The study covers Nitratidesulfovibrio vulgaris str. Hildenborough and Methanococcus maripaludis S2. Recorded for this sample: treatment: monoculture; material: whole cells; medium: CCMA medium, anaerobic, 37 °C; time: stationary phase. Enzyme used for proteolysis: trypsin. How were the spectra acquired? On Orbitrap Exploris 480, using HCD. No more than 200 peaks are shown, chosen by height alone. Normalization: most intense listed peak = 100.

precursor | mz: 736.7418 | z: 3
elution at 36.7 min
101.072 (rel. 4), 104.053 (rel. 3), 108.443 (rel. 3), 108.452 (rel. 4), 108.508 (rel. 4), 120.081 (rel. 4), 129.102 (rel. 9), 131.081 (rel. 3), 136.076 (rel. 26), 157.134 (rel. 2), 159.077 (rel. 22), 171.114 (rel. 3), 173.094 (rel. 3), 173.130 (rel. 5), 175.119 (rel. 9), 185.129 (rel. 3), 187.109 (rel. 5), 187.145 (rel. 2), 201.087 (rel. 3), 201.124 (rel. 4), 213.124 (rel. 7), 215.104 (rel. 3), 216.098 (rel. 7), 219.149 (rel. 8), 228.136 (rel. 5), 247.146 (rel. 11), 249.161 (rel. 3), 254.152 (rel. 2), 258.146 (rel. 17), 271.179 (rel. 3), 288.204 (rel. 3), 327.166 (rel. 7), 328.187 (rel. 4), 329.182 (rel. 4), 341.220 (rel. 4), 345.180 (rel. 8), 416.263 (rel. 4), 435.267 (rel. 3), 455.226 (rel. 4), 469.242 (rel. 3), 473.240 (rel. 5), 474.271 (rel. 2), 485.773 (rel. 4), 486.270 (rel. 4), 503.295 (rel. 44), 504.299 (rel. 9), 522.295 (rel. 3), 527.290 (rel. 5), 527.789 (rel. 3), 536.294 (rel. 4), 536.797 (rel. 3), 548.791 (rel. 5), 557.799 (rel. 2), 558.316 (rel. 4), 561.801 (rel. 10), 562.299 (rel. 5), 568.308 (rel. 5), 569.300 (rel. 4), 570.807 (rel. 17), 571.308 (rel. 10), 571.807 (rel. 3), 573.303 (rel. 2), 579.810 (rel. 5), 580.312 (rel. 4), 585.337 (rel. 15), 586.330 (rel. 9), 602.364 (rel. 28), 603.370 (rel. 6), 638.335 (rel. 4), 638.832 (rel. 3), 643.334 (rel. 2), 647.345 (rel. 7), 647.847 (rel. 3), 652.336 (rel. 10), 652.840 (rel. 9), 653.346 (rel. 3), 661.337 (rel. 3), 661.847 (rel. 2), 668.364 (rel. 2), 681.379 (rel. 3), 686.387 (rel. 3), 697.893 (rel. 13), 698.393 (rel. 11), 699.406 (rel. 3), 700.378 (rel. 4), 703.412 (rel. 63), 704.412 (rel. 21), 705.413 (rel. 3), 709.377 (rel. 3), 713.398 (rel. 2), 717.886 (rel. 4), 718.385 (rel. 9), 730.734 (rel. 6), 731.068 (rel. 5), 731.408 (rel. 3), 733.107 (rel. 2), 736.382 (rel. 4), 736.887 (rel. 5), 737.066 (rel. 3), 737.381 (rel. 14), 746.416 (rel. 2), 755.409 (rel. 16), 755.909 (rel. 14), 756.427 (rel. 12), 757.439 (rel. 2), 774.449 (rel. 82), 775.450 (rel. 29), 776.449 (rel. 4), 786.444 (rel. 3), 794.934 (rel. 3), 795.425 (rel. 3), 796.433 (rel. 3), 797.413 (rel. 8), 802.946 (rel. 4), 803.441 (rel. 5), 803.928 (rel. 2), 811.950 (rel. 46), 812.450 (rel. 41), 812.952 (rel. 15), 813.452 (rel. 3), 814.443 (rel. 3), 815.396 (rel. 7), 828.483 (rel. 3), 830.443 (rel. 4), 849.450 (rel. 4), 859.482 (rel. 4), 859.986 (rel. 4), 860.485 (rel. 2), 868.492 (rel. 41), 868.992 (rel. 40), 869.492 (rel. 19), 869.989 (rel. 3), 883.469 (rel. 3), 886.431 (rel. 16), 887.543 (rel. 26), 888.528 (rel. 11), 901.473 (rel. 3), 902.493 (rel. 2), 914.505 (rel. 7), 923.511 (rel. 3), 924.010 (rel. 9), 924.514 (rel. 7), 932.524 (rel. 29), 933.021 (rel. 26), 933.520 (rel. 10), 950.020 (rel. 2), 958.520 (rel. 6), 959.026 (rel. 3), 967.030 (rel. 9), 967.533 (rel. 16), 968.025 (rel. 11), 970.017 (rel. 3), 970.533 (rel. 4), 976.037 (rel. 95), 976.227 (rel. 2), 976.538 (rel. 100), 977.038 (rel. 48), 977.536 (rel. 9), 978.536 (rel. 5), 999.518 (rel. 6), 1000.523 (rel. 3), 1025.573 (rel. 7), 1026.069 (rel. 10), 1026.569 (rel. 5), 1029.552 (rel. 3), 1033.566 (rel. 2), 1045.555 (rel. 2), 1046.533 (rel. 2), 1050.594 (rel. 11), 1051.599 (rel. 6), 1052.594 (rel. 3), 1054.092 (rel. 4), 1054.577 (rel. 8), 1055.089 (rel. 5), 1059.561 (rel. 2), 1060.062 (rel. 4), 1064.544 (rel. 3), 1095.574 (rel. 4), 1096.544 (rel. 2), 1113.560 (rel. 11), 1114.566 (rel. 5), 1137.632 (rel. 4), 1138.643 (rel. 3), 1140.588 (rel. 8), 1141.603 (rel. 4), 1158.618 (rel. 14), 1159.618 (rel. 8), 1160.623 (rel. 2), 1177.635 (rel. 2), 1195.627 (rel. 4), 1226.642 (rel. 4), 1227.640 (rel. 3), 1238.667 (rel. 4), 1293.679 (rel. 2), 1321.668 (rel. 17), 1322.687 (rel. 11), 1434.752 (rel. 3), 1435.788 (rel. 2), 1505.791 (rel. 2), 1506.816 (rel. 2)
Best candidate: TGVSQLLDRTSYLATVSQLR
Confidence: very high, 99%
Molecular formula: C95H162N28O32 | Mass error: +5.7 ppm | Matched intensity: 77% | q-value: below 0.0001 | Taxon: Methanococcus maripaludis | Measured neutral mass: 2207.204 Da | Residues the ladder does not order: none
Interpreted peaks:
* 175.119 = y1
* 288.204 = y2
* 416.263 = y3
* 503.295 = y4
* 602.364 = y5
* 703.412 = y6
* 774.449 = y7
* 887.543 = y8
* 1050.594 = y9
* 1137.632 = y10
* 1238.667 = y11
* 697.893 = y12^2+
* 755.409 = y13^2+
* 811.950 = y14^2+
* 868.492 = y15^2+
* 932.524 = y16^2+
* 976.037 = y17^2+
* 1025.573 = y18^2+
* 1054.092 = y19^2+
* 159.077 = b2
* 258.146 = b3
* 345.180 = b4
* 473.240 = b5
* 699.406 = b7
* 814.443 = b8
* 970.533 = b9
* 485.773 = b9^2+
* 536.294 = b10^2+
* 1158.618 = b11
* 579.810 = b11^2+
* 1321.668 = b12
* 661.337 = b12^2+
* 1434.752 = b13
* 717.886 = b13^2+
* 1505.791 = b14
* 803.928 = b15^2+
* 271.179 = y2-17
* 585.337 = y5-17
* 686.387 = y6-17
* 435.267 = y8-18^2+
* 1033.566 = y9-17
* 802.946 = y14-18^2+
* 803.441 = y14-17^2+
* 859.482 = y15-18^2+
* 923.511 = y16-18^2+
* 924.010 = y16-17^2+
* 967.030 = y17-18^2+
* 967.533 = y17-17^2+
* 327.166 = b4-18
* 455.226 = b5-18
* 568.308 = b6-18
* 569.300 = b6-17
* 797.413 = b8-17
* 527.290 = b10-18^2+
* 570.807 = b11-18^2+
* 652.336 = b12-18^2+
* 709.377 = b13-17^2+
* 131.081 = a2
* 786.444 = a8
* 1293.679 = a12
* 730.734 = precursor-18^3+
* 157.134 = internal LA-28
* 173.094 = internal AT
* 173.130 = internal TV-28
* 185.129 = internal LA
* 187.109 = internal VS
* 201.124 = internal TV
* 216.098 = internal SQ
* 329.182 = internal SQL
* 486.270 = internal LDRT
* 101.072 = imm. Q
* 136.076 = imm. Y
* 504.299 = y4 13C
* 527.789 = b10-18^2+ 13C
* 536.797 = b10^2+ 13C
* 571.308 = b11-18^2+ 13C
* 571.807 = b11-18^2+ 13C2
* 580.312 = b11^2+ 13C
* 603.370 = y5 13C
* 652.840 = b12-18^2+ 13C
* 653.346 = b12-18^2+ 13C2
* 698.393 = y12^2+ 13C
* 704.412 = y6 13C
* 705.413 = y6 13C2
* 731.068 = precursor-18^3+ 13C
* 731.408 = precursor-18^3+ 13C2
* 755.909 = y13^2+ 13C
* 775.450 = y7 13C
* 776.449 = y7 13C2
* 812.450 = y14^2+ 13C
* 812.952 = y14^2+ 13C2
* 813.452 = y14^2+ 13C3
* 859.986 = y15-18^2+ 13C
* 860.485 = y15-18^2+ 13C2
* 868.992 = y15^2+ 13C
* 869.492 = y15^2+ 13C2
* 869.989 = y15^2+ 13C3
* 924.514 = y16-17^2+ 13C
* 933.021 = y16^2+ 13C
* 933.520 = y16^2+ 13C2
* 976.538 = y17^2+ 13C
* 977.038 = y17^2+ 13C2
* 977.536 = y17^2+ 13C3
* 1026.069 = y18^2+ 13C
* 1026.569 = y18^2+ 13C2
* 1051.599 = y9 13C
* 1052.594 = y9 13C2
* 1138.643 = y10 13C
* 1159.618 = b11 13C
* 1160.623 = b11 13C2